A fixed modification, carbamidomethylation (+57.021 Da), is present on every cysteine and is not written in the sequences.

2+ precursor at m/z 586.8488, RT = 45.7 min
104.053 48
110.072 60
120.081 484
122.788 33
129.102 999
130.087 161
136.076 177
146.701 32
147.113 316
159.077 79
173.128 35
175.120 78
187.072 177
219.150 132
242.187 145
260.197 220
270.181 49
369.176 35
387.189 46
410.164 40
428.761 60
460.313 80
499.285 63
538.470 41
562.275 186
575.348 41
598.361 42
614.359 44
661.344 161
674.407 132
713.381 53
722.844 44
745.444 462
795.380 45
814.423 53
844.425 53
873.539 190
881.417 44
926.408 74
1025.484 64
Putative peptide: DALKAVDTVLK - 99%
Formula: C52H93N13O17
Theoretical neutral mass: 1171.6812 Da
Precursor error: +1.5 ppm
Bond coverage: 9 of 10
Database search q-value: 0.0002
Organism: Homo sapiens
Neutral mass: 1171.683 Da
Order not fixed by the main ion series: D1-A2
Matched peaks:
* 147.113 = y1
* 260.197 = y2
* 460.313 = y4
* 674.407 = y6
* 745.444 = y7
* 873.539 = y8
* 187.072 = b2
* 499.285 = b5
* 598.361 = b6
* 713.381 = b7
* 814.423 = b8
* 129.102 = y1-H2O
* 130.087 = y1-NH3
* 242.187 = y2-H2O
* 428.761 = y8-NH3++
* 159.077 = a2
* 387.189 = int(AVDT)

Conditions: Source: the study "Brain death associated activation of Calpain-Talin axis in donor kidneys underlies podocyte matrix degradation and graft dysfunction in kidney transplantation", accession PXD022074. Species sampled: Homo sapiens. Conditions of this sample: run type: fraction series; material: kidney cortex biopsy, pooled; fraction: gel slice 12. Proteins were proteolysed with trypsin. The spectra were recorded on Q Exactive HF.